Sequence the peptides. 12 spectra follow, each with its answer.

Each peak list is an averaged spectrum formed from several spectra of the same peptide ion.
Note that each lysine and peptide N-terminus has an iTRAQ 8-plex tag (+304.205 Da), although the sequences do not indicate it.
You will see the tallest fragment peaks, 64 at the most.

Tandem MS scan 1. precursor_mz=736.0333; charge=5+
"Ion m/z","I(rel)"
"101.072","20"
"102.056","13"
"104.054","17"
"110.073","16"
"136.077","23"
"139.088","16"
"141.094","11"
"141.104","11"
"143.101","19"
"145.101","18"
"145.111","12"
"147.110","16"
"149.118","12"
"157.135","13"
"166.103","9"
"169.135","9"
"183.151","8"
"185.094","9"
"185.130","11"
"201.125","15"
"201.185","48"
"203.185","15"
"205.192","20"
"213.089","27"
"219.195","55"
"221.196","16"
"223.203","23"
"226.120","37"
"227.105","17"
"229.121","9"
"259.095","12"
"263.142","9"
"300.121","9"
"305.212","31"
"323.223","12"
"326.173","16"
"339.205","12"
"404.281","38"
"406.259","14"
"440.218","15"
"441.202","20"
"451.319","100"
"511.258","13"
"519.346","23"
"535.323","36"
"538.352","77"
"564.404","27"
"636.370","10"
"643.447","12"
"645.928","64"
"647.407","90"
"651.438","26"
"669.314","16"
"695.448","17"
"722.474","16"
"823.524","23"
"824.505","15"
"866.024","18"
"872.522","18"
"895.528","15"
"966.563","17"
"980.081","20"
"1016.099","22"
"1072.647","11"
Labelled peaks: 451.32 = y1 +K, 538.35 = y2 +S, 651.44 = y3 +I, 722.47 = y4 +A, 823.52 = y5 +T, 404.28 = b1 +V, 535.32 = b2 +M, 645.93 = b6^2+, 866.02 = b10^2+, 980.08 = b12^2+ +ID, 300.12 = int SPD, 326.17 = int PEV, 440.22 = int PDLN, 441.20 = int PEVD, 511.26 = int PDLNA, 643.45 = int PLK, 669.31 = int PEVDID, 102.06 = immonium E, 104.05 = immonium M, 305.21 = cleaved tag
Possible sequences:
#1 VMIPLKPEVDIDALSPDLNALTAISK 90%
Calculated mass: 3675.1300 Da
Explained intensity: 41%
Source protein: Uncharacterized isomerase YddE (yddE, P37757)
Species: Escherichia coli

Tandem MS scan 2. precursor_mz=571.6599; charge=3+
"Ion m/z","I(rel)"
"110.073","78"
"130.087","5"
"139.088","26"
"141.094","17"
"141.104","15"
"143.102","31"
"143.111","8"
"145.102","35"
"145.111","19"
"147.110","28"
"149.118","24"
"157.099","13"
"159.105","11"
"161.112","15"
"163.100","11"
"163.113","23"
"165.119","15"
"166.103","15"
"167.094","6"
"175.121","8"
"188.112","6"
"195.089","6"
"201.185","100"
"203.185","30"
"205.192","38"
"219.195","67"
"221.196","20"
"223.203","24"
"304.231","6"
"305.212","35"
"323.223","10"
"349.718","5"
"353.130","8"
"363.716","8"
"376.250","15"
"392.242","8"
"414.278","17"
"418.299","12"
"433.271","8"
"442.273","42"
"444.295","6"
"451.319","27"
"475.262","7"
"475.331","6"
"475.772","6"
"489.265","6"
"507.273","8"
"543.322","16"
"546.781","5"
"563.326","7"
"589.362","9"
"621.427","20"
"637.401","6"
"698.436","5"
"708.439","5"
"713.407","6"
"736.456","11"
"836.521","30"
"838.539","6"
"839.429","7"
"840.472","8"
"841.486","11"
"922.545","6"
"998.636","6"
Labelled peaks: 451.32 = y1 +K, 621.43 = y3 +GL, 736.46 = y4 +N[Deamidated], 418.30 = b1 +L, 589.36 = b4 +GGG, 363.72 = b5^2+ +H, 840.47 = b7 +GG, 489.27 = b8^2+ +H, 546.78 = b9^2+ +N[Deamidated], 110.07 = immonium H, 305.21 = cleaved tag
Possible sequences:
#1 LGGGHGGHN[Deamidated]GLK 99%
Calculated mass: 1711.9579 Da
Explained intensity: 20%
Source protein: Peptidyl-tRNA hydrolase (pth, P0A7D1)
Species: Escherichia coli

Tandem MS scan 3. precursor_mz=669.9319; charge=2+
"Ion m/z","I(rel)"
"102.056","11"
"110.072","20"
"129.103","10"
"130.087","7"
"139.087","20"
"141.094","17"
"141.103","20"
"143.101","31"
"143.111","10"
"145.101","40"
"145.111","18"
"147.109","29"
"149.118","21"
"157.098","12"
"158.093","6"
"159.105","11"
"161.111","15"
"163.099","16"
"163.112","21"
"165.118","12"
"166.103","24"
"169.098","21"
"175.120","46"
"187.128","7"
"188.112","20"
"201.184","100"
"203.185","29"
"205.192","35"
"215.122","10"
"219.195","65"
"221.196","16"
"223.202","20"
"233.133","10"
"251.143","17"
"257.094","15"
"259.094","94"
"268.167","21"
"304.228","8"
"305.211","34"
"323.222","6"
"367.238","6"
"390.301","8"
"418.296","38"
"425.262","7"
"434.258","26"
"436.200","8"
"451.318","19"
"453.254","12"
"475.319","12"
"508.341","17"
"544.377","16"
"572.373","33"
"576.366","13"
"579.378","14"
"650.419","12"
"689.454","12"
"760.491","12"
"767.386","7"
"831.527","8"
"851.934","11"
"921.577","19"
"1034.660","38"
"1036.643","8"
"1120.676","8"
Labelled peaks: 451.32 = y1 +K, 508.34 = y2 +G, 579.38 = y3 +A, 650.42 = y4 +A, 921.58 = y7 +GTL, 418.30 = b1 +L, 475.32 = b2 +G, 576.37 = b3 +T, 689.45 = b4 +L, 760.49 = b5 +A, 831.53 = b6 +A, 390.30 = a1, 305.21 = cleaved tag
Possible sequences:
#1 LGTLAAGK 90%
Calculated mass: 1337.8492 Da
Explained intensity: 17%
Source protein: N-acetylglucosamine-6-phosphate deacetylase (nagA, P0AF18)
Species: Escherichia coli

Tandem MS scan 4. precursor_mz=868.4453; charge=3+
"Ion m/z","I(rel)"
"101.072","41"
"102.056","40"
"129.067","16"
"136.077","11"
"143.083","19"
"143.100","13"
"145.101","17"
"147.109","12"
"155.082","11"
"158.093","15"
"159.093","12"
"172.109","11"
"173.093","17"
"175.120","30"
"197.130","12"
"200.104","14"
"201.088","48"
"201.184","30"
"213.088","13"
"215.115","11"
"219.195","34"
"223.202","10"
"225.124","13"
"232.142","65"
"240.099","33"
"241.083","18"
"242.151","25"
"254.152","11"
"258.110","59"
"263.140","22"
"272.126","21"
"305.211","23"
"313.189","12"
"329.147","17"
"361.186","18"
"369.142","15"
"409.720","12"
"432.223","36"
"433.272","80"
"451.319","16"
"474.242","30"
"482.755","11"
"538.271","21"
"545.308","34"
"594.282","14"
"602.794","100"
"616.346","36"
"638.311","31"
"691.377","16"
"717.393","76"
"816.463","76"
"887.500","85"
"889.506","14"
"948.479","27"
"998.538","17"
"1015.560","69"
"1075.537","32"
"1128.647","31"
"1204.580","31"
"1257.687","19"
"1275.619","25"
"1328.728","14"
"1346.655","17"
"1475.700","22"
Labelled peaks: 175.12 = y1 +R, 232.14 = y2 +G, 361.19 = y3 +E, 432.22 = y4 +A, 545.31 = y5 +I, 616.35 = y6 +A, 717.39 = y7 +T, 816.46 = y8 +V, 887.50 = y9 +A, 1015.56 = y10 +Q, 1128.65 = y11 +L, 1257.69 = y12 +E, 1328.73 = y13 +A, 433.27 = b1 +Q, 1075.54 = b6, 1204.58 = b7 +E, 1275.62 = b8 +A, 1346.66 = b9 +A, 1475.70 = b10 +E, 158.09 = y1-NH3, 215.12 = y2-NH3, 998.54 = y10-NH3, 691.38 = y14-H2O^2+, 948.48 = y18-H2O^2+, 143.08 = int AA, 145.10 = int TA-CO, 155.08 = int TA-H2O, 172.11 = int QA-CO, 173.09 = int TA, 200.10 = int QA, 201.09 = int EA, 240.10 = int EQ-H2O, 242.15 = int LQ, 258.11 = int EQ, 272.13 = int EAA, 313.19 = int LQA, 329.15 = int QEA, 101.07 = immonium Q, 102.06 = immonium E, 305.21 = cleaved tag
Possible sequences:
#1 QEQQEQEAAELQAVTAIAEGR 99%
Calculated mass: 2602.3141 Da
Explained intensity: 72%
Source protein: DNA-directed RNA polymerase subunit omega (rpoZ, P0A800)
Species: Escherichia coli

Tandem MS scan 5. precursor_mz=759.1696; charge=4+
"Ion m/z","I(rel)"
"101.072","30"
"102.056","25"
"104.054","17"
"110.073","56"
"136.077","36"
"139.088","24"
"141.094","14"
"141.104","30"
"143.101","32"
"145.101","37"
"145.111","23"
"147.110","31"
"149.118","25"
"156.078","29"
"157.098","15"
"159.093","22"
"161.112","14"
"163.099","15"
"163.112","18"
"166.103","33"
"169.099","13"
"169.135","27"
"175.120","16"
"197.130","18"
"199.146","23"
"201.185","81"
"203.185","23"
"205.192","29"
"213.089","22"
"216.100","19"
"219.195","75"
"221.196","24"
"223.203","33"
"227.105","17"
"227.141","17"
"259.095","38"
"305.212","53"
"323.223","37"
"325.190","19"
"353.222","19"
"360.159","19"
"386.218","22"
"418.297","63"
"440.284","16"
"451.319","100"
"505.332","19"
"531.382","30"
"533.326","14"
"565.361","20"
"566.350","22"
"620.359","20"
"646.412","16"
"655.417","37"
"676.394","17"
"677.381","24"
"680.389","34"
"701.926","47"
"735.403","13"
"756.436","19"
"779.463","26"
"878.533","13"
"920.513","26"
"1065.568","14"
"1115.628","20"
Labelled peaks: 451.32 = y1 +K, 566.35 = y2 +D, 680.39 = y3 +N, 779.46 = y4 +V, 878.53 = y5 +V, 505.33 = b2 +TV, 620.36 = b3 +N[Deamidated], 677.38 = b4 +G, 1115.63 = b8, 101.07 = immonium Q, 102.06 = immonium E, 305.21 = cleaved tag
Possible sequences:
#1 TVN[Deamidated]GLEPVQQGEITVDGIVVNDK 90%
Calculated mass: 3032.6491 Da
Explained intensity: 22%
Source protein: Glutamate/aspartate import ATP-binding protein GltL (gltL, P0AAG3)
Species: Escherichia coli

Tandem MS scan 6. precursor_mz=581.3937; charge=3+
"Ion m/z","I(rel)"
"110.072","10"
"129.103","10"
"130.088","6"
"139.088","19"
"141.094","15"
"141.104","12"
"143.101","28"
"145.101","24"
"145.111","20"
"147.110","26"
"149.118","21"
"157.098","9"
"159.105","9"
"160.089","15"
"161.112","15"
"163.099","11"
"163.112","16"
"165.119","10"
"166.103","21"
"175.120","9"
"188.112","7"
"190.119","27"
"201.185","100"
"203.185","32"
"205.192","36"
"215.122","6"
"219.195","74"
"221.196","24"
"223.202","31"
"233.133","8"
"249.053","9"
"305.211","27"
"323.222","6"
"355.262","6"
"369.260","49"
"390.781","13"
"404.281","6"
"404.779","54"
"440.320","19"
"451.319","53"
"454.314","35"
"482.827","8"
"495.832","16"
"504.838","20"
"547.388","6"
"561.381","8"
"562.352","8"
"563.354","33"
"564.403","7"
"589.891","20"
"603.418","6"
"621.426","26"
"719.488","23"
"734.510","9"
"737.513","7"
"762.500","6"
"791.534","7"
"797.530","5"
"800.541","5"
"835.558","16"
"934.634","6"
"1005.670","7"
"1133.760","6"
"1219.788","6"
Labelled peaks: 451.32 = y1 +K, 564.40 = y2 +L, 621.43 = y3 +G, 734.51 = y4 +L, 835.56 = y5 +T, 934.63 = y6 +V, 1005.67 = y7 +A, 737.51 = b1 +K, 369.26 = b1^2+, 404.78 = b2^2+ +A, 454.31 = b3^2+ +V, 504.84 = b4^2+ +T, 561.38 = b5^2+ +L, 589.89 = b6^2+ +G, 603.42 = y3-H2O, 495.83 = b4-H2O^2+, 305.21 = cleaved tag
Possible sequences:
#1 KAVTLGLK 99%
Calculated mass: 1741.1594 Da
Explained intensity: 31%
Source protein: Aconitate hydratase A (acnA, P25516)
Species: Escherichia coli

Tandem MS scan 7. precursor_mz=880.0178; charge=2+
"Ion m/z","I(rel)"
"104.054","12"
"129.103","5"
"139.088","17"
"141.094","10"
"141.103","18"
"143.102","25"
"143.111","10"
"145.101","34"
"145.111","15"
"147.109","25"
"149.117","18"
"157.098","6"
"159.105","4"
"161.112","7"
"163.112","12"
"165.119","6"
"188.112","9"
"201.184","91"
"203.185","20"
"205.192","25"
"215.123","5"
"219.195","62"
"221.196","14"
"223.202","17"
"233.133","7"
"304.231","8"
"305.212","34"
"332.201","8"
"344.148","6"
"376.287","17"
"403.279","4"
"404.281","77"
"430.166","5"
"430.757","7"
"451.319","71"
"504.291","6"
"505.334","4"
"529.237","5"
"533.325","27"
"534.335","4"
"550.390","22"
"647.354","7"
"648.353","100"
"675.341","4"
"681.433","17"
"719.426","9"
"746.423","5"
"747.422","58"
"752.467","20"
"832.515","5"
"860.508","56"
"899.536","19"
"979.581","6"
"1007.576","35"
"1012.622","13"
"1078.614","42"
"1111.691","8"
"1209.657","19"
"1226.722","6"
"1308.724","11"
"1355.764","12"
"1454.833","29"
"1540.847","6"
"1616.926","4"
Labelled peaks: 451.32 = y1 +K, 550.39 = y2 +V, 681.43 = y3 +M, 752.47 = y4 +A, 899.54 = y5 +F, 1012.62 = y6 +L, 1111.69 = y7 +V, 1226.72 = y8 +D, 1355.76 = y9 +E, 404.28 = b1 +V, 533.33 = b2 +E, 648.35 = b3 +D, 747.42 = b4 +V, 860.51 = b5 +L, 1007.58 = b6 +F, 1078.61 = b7 +A, 1209.66 = b8 +M, 1308.72 = b9 +V, 376.29 = a1, 505.33 = a2, 719.43 = a4, 832.52 = a5, 979.58 = a6, 332.20 = int LFA, 344.15 = int EDV, 104.05 = immonium M, 305.21 = cleaved tag, 534.34 = b2 isotope
Possible sequences:
#1 VEDVLFAMVK 99%
Calculated mass: 1758.0211 Da
Explained intensity: 56%
Source protein: Uncharacterized protein YjbR (yjbR, P0AF50)
Species: Escherichia coli

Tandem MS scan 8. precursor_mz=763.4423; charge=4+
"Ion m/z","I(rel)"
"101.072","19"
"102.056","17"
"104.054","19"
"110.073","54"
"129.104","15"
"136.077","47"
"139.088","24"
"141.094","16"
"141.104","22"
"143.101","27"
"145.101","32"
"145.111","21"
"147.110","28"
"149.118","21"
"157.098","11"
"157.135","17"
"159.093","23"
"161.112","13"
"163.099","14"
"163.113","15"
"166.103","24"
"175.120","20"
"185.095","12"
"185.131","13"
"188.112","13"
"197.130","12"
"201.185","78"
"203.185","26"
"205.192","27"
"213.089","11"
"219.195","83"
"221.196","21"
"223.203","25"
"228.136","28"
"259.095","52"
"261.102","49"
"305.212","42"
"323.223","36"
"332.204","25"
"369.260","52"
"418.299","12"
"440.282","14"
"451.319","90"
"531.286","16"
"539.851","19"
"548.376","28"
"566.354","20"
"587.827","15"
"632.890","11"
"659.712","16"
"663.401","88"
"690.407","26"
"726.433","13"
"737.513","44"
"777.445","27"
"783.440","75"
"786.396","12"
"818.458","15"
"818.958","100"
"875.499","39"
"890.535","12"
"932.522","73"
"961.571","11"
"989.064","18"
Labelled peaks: 451.32 = y1 +K, 566.35 = y2 +D, 663.40 = y3 +P, 332.20 = y3^2+, 777.45 = y4 +N, 890.54 = y5 +I, 961.57 = y6 +A, 737.51 = b1 +K, 369.26 = b1^2+, 539.85 = b4^2+ +PML, 632.89 = b5^2+ +W, 690.41 = b6^2+ +D, 783.44 = b8^2+ +AD, 818.96 = b9^2+ +A, 875.50 = b10^2+ +L, 932.52 = b11^2+ +N, 989.06 = b12^2+ +L, 157.14 = int AL-CO, 185.10 = int PD-CO, 185.13 = int AL, 213.09 = int PD, 228.14 = int LN, 104.05 = immonium M, 159.09 = immonium W, 305.21 = cleaved tag
Possible sequences:
#1 KPMLWDADALNLLAINPDK 99%
Calculated mass: 3049.7402 Da
Explained intensity: 47%
Source protein: Bifunctional NAD(P)H-hydrate repair enzyme Nnr (nnr, P31806)
Species: Escherichia coli

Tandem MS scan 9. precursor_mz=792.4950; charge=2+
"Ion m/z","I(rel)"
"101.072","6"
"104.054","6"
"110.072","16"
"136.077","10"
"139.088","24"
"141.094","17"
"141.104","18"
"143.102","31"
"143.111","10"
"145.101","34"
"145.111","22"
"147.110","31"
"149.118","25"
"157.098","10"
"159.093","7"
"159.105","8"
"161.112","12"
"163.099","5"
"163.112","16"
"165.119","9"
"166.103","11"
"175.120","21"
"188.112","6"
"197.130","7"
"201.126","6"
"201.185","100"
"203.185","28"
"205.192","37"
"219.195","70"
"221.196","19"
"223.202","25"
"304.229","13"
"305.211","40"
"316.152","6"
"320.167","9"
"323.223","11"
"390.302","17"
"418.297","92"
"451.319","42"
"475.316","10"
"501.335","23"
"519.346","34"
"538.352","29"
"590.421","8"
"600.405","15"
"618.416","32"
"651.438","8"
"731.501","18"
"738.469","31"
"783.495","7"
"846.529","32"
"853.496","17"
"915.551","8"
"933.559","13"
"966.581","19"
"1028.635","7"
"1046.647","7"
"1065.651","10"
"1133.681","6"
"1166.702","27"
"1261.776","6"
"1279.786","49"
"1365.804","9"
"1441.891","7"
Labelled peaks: 451.32 = y1 +K, 538.35 = y2 +S, 651.44 = y3 +L, 738.47 = y4 +S, 853.50 = y5 +D, 966.58 = y6 +L, 1065.65 = y7 +V, 1166.70 = y8 +T, 418.30 = b1 +L, 519.35 = b2 +T, 618.42 = b3 +V, 731.50 = b4 +L, 846.53 = b5 +D, 933.56 = b6 +S, 1046.65 = b7 +L, 1133.68 = b8 +S, 501.34 = b2-H2O, 600.41 = b3-H2O, 915.55 = b6-H2O, 1028.64 = b7-H2O, 390.30 = a1, 590.42 = a3, 783.50 = p-H2O^2+, 316.15 = int LDS, 305.21 = cleaved tag
Possible sequences:
#1 LTVLDSLSK 99%
Calculated mass: 1582.9755 Da
Explained intensity: 42%
Source protein: Phosphoglycerate kinase (pgk, P0A799)
Species: Escherichia coli

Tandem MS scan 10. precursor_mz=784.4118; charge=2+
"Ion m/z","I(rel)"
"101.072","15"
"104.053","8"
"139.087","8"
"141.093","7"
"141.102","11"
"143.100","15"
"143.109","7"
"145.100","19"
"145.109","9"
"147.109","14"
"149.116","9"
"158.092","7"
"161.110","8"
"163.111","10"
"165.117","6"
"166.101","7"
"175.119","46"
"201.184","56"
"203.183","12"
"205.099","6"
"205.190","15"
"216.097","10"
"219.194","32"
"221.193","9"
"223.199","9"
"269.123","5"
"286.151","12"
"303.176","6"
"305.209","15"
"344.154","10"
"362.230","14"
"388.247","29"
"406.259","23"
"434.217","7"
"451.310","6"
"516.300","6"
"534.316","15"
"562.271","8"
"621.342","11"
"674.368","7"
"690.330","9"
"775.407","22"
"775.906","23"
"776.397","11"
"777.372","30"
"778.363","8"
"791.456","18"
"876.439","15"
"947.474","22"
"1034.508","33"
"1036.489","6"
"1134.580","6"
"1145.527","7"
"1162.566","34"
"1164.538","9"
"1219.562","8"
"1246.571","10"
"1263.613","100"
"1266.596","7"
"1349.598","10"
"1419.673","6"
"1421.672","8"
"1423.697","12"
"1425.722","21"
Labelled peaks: 175.12 = y1 +R, 303.18 = y2 +Q, 434.22 = y3 +M, 562.27 = y4 +Q, 690.33 = y5 +Q, 777.37 = y6 +S, 876.44 = y7 +V, 947.47 = y8 +A, 1034.51 = y9 +S, 1162.57 = y10 +Q, 406.26 = b1 +T, 534.32 = b2 +Q, 621.34 = b3 +S, 791.46 = b5 +AV, 1134.58 = b8 +SQQ, 158.09 = y1-NH3, 286.15 = y2-NH3, 1145.53 = y10-NH3, 516.30 = b2-H2O, 674.37 = b4-H2O, 775.41 = p-H2O^2+, 775.91 = p-NH3^2+, 344.15 = int SQQ, 101.07 = immonium Q, 104.05 = immonium M, 305.21 = cleaved tag, 776.40 = p-NH3^2+ isotope, 778.36 = y6 isotope
Possible sequences:
#1 TQSAVSQQMQR 99%
Calculated mass: 1566.8091 Da
Explained intensity: 45%
Source protein: Probable HTH-type transcriptional regulator LrhA (lrhA, P36771)
Species: Escherichia coli

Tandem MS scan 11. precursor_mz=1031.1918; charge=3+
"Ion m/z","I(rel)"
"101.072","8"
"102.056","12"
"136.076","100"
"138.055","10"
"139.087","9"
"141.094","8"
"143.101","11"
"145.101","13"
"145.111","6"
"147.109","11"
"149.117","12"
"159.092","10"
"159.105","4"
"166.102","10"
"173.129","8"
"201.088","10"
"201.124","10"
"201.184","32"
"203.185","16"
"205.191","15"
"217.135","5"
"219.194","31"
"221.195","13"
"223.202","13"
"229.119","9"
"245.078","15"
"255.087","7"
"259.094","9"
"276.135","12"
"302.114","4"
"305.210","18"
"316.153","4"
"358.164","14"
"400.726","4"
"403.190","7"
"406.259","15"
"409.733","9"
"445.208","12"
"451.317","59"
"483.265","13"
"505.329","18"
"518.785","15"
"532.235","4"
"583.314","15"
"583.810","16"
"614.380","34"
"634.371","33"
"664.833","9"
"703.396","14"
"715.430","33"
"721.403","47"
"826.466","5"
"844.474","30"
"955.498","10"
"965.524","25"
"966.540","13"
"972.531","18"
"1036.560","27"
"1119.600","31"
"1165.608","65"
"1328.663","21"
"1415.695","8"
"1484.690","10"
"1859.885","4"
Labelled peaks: 451.32 = y1 +K, 614.38 = y2 +Y, 715.43 = y3 +T, 844.47 = y4 +E, 972.53 = y5 +Q, 1119.60 = y6 +F, 406.26 = b1 +T, 505.33 = b2 +V, 634.37 = b3 +E, 721.40 = b4 +S, 965.52 = b6 +PF, 1036.56 = b7 +A, 1165.61 = b8 +E, 1328.66 = b9 +Y, 1415.70 = b10 +S, 1859.89 = b14, 826.47 = y4-H2O, 955.50 = y5-NH3, 703.40 = b4-H2O, 173.13 = int SL-CO, 201.09 = int AE, 201.12 = int SL, 229.12 = int VE, 245.08 = int DE, 276.14 = int FQ, 316.15 = int VES, 358.16 = int LDE, 445.21 = int PFAE, 101.07 = immonium Q, 102.06 = immonium E, 136.08 = immonium Y, 305.21 = cleaved tag, 966.54 = b6 isotope
Possible sequences:
#1 TVESPFAEYSSLDELFQETYK 99%
Calculated mass: 3090.5535 Da
Explained intensity: 68%
Source protein: Bacterial non-heme ferritin (ftnA, P0A998)
Species: Escherichia coli

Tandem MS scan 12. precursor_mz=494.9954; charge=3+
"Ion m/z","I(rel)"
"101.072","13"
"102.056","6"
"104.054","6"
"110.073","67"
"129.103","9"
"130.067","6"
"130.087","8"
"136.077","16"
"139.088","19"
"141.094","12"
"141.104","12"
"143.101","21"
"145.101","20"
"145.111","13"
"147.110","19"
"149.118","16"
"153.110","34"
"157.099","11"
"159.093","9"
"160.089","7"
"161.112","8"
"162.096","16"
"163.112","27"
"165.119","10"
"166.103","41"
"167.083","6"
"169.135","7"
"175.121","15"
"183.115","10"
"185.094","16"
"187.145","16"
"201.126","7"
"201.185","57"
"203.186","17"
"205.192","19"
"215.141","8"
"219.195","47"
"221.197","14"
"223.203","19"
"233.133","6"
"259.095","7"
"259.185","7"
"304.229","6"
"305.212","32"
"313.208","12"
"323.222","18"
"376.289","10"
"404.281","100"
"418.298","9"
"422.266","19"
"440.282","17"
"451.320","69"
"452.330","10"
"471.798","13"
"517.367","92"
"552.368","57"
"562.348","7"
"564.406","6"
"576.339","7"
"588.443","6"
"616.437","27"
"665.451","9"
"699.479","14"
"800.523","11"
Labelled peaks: 451.32 = y1 +K, 552.37 = y2 +T, 665.45 = y3 +L, 404.28 = b1 +V, 517.37 = b2 +L, 616.44 = b3 +V, 699.48 = b4-H2O, 800.52 = b5-H2O, 376.29 = a1, 588.44 = a3, 305.21 = cleaved tag, 452.33 = y1 isotope
Possible sequences:
#1 VLVTTLTK 99%
Calculated mass: 1481.9642 Da
Explained intensity: 35%
Source protein: UvrABC system protein B (uvrB, P0A8F8)
Species: Escherichia coli

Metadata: The sample material stems from Escherichia coli. The technique used to fragment the peptides was HCD.